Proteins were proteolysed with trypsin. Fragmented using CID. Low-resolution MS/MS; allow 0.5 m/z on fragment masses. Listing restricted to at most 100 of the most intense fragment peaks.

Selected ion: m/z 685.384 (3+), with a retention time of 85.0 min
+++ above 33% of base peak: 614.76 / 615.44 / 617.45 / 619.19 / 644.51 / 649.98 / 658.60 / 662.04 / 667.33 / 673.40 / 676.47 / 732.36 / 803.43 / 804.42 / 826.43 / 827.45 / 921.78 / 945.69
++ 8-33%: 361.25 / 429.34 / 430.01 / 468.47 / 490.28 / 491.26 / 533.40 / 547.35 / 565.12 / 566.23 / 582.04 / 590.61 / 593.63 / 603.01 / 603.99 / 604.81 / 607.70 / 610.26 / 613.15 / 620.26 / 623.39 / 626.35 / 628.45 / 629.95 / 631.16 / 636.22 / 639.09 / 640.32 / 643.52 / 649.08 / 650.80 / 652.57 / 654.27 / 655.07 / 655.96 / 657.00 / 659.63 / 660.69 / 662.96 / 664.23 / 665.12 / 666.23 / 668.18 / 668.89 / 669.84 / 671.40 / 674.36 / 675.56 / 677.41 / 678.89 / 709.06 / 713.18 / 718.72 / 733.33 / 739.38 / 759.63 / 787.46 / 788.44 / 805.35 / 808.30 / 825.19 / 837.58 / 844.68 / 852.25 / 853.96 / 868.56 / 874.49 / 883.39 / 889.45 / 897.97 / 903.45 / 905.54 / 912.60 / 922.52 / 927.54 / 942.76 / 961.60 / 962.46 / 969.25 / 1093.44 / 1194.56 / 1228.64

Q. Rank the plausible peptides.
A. {"VIGGDISAIPGISAALEETIK": "99%"}

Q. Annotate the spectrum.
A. 361.25 is y3; 490.28 is y4; 547.35 is b12++; 614.76 is y12++; 617.45 is b14-H2O++; 619.19 is y5; 620.26 is y5 iso1; 626.35 is b14++; 662.04 is b15++; 671.40 is y13++; 732.36 is y6; 733.33 is y6 iso1; 803.43 is y7; 826.43 is b9; 827.45 is b9 iso1; 874.49 is y8; 897.97 is b19++; 921.78 is y19++; 945.69 is b20-H2O++; 961.60 is y9; 1093.44 is b12; 1228.64 is y12

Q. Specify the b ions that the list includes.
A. b9, b12, b14, b15 and b19.

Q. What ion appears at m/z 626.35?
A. m/z 626.35 is labelled b14++, which refers to the first 14 residues (VIGGDISAIPGISA), charge 2+.

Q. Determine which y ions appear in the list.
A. y3, y4, y5, y6, y7, y8, y9, y12, y13 and y19.